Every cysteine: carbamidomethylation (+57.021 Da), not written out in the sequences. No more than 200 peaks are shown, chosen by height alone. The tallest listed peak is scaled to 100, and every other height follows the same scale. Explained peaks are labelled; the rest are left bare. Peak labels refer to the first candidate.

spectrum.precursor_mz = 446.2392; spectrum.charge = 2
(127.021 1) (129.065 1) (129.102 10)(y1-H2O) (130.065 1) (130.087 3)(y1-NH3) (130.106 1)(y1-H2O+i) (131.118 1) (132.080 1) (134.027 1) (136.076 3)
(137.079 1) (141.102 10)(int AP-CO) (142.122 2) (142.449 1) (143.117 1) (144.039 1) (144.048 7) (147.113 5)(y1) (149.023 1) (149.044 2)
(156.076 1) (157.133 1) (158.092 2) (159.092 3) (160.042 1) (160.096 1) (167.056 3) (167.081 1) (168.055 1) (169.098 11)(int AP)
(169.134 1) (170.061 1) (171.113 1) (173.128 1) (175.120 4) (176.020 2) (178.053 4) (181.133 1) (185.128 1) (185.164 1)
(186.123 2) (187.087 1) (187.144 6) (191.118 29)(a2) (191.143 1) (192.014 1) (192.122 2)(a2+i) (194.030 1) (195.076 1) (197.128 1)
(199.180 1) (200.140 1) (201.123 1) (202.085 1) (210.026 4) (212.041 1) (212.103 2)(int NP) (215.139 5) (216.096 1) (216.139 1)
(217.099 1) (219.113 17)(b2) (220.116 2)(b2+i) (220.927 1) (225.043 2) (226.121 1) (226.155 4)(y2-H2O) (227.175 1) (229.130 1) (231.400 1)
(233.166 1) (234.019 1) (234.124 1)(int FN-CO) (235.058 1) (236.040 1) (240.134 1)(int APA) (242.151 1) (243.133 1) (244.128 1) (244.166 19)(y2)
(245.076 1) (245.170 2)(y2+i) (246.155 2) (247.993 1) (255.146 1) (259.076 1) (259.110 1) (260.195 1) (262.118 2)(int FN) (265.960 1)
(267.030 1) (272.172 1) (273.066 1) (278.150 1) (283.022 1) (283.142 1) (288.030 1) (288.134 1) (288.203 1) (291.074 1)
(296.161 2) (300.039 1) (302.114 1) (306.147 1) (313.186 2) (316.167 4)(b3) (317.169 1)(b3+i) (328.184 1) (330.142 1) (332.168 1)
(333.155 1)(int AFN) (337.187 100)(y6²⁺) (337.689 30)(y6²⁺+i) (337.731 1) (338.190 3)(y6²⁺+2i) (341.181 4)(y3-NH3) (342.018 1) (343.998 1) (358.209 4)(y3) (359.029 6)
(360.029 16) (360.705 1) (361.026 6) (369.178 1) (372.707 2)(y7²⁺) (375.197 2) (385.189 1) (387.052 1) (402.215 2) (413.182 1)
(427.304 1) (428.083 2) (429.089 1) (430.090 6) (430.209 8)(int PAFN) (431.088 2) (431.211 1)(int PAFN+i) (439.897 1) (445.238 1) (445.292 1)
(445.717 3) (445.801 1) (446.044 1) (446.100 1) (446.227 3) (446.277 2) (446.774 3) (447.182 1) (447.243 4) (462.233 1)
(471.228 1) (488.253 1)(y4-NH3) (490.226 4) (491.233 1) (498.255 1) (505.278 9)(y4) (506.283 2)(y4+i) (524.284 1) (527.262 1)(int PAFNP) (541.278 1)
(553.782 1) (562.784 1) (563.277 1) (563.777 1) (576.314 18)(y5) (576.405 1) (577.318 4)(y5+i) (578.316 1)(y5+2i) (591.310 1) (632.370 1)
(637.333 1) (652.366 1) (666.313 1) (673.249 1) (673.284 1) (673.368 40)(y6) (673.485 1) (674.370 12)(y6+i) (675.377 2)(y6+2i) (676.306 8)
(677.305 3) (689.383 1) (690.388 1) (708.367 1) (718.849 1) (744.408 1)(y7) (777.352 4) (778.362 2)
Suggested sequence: FAPAFNPK (confidence 0.99)
Precursor error: -1.3 ppm | Explained intensity: 65% | Backbone bonds with an ion: 7 of 7 | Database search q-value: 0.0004 | Species: Dictyostelium discoideum | Measured neutral mass: 890.464 Da | Stretches of unproven order: none

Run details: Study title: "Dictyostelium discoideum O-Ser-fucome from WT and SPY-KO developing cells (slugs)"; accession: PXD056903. Source species: Dictyostelium discoideum. Conditions of this sample: strain: AX3; genotype: wild type; treatment: immunoprecipitation with anti-O-Ser-fucose antibody; extract: anti-FOS immunoprecipitate. The peptides come from proteins digested with trypsin. Tandem mass spectra were obtained on Q Exactive Plus by means of HCD fragmentation.